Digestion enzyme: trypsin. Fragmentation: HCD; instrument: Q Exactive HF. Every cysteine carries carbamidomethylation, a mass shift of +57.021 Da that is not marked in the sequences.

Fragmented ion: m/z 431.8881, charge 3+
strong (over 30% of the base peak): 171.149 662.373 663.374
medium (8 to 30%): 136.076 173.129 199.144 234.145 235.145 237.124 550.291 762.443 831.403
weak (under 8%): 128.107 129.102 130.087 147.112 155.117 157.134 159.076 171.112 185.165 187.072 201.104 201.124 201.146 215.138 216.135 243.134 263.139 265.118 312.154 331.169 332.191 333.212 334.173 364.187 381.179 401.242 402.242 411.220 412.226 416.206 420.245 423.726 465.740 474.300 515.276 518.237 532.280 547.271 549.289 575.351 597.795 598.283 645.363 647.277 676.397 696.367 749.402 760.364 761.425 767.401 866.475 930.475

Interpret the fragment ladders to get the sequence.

Taking the precursor at m/z 431.8881 with its charge of 3+, we get a neutral mass of 1292.642 Da.

y ions, from the C-terminus, starting at water plus a proton (19.018):
y1 147.112: +128.094 = K
y2 234.145: +87.033 = S
y3 381.179: +147.034 = M(+15.99)
y4 518.237: +137.058 = H
y5 647.277: +129.040 = E
y6 760.364: +113.087 = L/I
y7 831.403: +71.039 = A
y8 930.475: +99.072 = V
From the last y ion to the whole peptide (MH+): 363.17 = an unread stretch

From a start of one proton (1.007), the b ions read from the N-terminal end:
b2 201.124: +200.117 = a gap that fits L/I + S, or T + V (order open)
b3 364.187: +163.063 = Y

Partial sequence: [gap 200.117]YVALEHM(ox)SK. Each L may be isoleucine.

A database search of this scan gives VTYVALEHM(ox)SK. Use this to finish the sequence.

200.117: VT, 200.116 by calculation
The peptide's calculated mass is 1292.643 Da.

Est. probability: 99%
Assigned peaks: y1-H2O 129.102, y1-NH3 130.087, imm Y 136.076, y1 147.112, a2 173.129, b2 201.124, y2-H2O 216.135, y2 234.145, internal YVA 334.173, b3 364.187, y3 381.179, y7++ 416.206, y8++ 465.740, y4 518.237, y9++ 547.271, y10++ 597.795, y5 647.277, y6-CH4SO 696.367, y6 760.364, y7-CH4SO 767.401, y7 831.403, y8-CH4SO 866.475, y8 930.475